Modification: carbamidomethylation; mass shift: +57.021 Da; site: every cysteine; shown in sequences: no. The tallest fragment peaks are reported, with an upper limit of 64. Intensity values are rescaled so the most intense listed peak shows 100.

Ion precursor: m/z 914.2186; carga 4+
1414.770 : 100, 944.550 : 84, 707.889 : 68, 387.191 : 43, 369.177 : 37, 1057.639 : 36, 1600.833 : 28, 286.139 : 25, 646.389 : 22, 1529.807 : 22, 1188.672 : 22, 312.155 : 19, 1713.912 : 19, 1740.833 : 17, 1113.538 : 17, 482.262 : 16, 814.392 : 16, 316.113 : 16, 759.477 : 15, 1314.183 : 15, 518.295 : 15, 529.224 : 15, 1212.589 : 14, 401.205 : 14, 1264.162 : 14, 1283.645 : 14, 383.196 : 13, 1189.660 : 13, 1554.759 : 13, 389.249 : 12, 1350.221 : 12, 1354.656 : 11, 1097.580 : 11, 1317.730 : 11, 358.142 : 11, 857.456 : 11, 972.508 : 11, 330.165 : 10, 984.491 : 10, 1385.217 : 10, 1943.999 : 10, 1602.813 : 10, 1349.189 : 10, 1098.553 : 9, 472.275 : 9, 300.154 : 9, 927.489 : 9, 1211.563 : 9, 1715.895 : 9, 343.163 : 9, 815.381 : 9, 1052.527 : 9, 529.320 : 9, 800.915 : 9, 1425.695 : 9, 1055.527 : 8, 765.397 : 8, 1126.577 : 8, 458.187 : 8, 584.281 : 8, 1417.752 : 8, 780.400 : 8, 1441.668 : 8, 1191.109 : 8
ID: AVDTLGEEAAAVFDAHLMVLADPEMIGQIKETIR
Conf.: secure
PTMs: none; Bond coverage: 19 of 33; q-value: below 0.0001; Precursor neutral mass: 3652.845 Da; Order not fixed by the main ion series: A1-D3, L5-E8, A11-V12, F13-A15, H16-L17, M18-V19, G27-Q28, T32-R34
Interpreted peaks:
  286.14 b3
  300.15 internal-LGE
  312.16 internal-DTL-H2O
  316.11 internal-GEE
  330.17 internal-DTL
  343.16 internal-EAAA
  358.14 internal-PEM
  369.18 b4-H2O
  387.19 b4
  389.25 y3
  401.21 internal-TLGE
  472.28 internal-IKET
  482.26 b5-H2O
  518.30 y4
  529.32 y9++
  646.39 y5
  707.89 y12++
  759.48 y6
  765.40 y13++
  800.92 y14++
  815.38 b8
  857.46 y15++
  944.55 y8
  972.51 y17++
  1057.64 y9
  1097.58 y19++
  1188.67 y10
  1264.16 y22++
  1317.73 y11
  1349.19 y24++
  1414.77 y12
  1529.81 y13
  1600.83 y14
  1713.91 y15
  1944.00 y17

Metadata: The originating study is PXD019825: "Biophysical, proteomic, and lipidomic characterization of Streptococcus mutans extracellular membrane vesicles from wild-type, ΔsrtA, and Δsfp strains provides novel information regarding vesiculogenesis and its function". Species sampled: Streptococcus mutans serotype C. Proteins were subjected to digestion with trypsin. The data come from Q Exactive HF.